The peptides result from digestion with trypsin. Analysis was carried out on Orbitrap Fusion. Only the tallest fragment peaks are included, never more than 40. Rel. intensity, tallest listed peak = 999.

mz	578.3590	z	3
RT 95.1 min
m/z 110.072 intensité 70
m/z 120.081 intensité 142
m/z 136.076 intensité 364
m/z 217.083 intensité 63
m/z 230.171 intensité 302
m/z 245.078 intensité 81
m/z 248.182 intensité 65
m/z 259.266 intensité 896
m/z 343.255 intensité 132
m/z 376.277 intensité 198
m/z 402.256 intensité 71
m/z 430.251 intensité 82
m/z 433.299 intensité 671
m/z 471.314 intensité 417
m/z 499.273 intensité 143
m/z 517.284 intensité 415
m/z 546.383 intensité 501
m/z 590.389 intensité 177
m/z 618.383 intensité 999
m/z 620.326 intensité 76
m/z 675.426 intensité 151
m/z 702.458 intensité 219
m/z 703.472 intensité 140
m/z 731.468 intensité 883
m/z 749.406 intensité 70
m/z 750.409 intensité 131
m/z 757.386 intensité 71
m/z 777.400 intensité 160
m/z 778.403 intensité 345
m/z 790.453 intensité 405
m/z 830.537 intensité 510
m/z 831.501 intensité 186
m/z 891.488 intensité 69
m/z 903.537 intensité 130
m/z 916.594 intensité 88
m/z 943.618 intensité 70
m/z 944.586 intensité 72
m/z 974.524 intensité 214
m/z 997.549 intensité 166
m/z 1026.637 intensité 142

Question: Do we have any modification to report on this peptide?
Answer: Modified: yes (a TMT 6/10/11-plex tag on the N-terminus, deamidation on N7 and a TMT 6/10/11-plex tag on K11).

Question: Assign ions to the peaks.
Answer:
m/z 120.081: imm F
m/z 217.083: N(+0.98)E-28 internal
m/z 230.171: intact tag
m/z 245.078: N(+0.98)E internal
m/z 343.255: b(1)
m/z 376.277: y(1)
m/z 433.299: y(2)
m/z 471.314: b(2)
m/z 546.383: y(3)
m/z 590.389: a(3)
m/z 618.383: b(3)
m/z 675.426: y(4)
m/z 703.472: a(4)
m/z 731.468: b(4)
m/z 790.453: y(5)
m/z 830.537: b(5)
m/z 903.537: y(6)
m/z 943.618: b(6)

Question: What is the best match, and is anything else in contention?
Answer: (+229.16)-IQFIVLN(+0.98)ELGK(+229.16)
Match confidence: high, 99%

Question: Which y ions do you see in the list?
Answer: y1, y2, y3, y4, y5 and y6.

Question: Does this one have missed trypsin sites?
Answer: Count: 0.

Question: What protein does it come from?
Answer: 3-dehydroquinate synthase (aroB, P31102), residues 328 to 338.